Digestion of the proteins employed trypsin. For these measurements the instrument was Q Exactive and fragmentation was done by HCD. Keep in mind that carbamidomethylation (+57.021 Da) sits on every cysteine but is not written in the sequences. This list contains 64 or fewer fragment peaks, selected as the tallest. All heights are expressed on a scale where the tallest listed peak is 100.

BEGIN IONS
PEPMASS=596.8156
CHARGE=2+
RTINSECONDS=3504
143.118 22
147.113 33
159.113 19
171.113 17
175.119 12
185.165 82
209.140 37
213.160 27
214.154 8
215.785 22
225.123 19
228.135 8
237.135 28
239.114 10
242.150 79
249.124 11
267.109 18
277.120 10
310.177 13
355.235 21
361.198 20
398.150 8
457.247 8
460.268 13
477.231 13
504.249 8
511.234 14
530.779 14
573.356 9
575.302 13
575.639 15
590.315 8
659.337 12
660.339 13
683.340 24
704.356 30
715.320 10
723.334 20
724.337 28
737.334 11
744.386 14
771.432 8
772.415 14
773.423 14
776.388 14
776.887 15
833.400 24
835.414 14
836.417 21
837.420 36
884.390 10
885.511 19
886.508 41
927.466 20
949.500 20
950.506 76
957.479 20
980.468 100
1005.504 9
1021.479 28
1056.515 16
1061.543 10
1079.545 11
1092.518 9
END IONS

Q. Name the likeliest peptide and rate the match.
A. LVFENLNTDK (very strong)

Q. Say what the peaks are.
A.
147.113: y1
185.165: a2
213.160: b2
477.231: y4
504.249: internal-FENL
590.315: y5
704.356: y6
833.400: y7
980.468: y8
1079.545: y9
Probably mixed in: IQLISNM(ox)LDK [z=2] - b2 242.150, b3 355.235, y6 723.334, y7 836.417, y8 949.500